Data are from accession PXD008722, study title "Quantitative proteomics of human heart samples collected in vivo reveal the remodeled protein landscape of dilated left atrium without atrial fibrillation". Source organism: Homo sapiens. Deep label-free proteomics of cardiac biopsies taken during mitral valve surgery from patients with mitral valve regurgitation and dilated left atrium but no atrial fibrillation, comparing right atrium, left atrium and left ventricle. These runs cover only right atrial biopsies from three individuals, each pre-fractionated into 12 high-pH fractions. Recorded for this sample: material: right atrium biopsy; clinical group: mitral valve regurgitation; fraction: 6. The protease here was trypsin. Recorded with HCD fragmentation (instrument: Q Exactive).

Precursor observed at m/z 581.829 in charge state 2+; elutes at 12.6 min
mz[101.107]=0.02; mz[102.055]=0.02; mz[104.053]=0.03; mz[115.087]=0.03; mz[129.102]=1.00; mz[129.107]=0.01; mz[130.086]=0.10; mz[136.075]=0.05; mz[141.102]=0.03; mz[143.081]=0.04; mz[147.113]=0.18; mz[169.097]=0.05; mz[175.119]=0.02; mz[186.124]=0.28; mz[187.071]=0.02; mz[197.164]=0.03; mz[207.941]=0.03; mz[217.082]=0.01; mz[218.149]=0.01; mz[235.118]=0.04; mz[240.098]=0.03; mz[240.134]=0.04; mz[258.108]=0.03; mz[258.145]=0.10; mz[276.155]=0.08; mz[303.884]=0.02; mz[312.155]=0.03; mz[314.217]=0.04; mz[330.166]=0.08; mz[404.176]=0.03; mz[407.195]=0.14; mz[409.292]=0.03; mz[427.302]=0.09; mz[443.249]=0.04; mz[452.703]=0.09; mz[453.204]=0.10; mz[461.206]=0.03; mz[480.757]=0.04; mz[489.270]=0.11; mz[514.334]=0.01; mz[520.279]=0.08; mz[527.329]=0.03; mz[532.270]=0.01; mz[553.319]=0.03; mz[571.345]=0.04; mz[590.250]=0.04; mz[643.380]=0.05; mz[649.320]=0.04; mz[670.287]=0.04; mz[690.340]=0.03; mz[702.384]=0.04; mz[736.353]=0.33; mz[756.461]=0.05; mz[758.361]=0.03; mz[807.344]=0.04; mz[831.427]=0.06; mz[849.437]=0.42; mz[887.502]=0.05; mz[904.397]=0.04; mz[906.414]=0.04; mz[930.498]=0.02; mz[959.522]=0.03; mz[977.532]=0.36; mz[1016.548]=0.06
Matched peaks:
- 101.107: Imm-K
- 102.055: Imm-E
- 104.053: Imm-M
- 129.102: y1-H2O
- 130.086: y1-NH3
- 147.113: y1
- 169.097: b2-NH3
- 186.124: b2
- 217.082: internal SE
- 258.145: y2-H2O
- 276.155: y2
- 312.155: internal LSE-H2O
- 314.217: b3
- 330.166: internal LSE
- 407.195: y3
- 409.292: b4-H2O
- 427.302: b4
- 443.249: internal LSEI
- 461.206: internal SEIM
- 480.757: y8-NH3^2+
- 489.270: y8^2+
- 514.334: b5
- 520.279: y4
- 553.319: y9^2+
- 643.380: b6
- 649.320: y5
- 736.353: y6
- 756.461: b7
- 831.427: y7-H2O
- 849.437: y7
- 887.502: b8
- 959.522: y8-H2O
- 977.532: y8
- 1016.548: b9
Best hit: GKKLSEIMEK 99%
Modified residues: none
Elemental formula: C50H91N13O16S
Share of listed intensity explained: 79%
Backbone bonds with an ion: 9 of 9
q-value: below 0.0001
Source protein: Adenylate kinase isoenzyme 1 (AK1, P00568)
Position in protein: 54-63
Organism: Homo sapiens
Precursor neutral mass: 1161.643 Da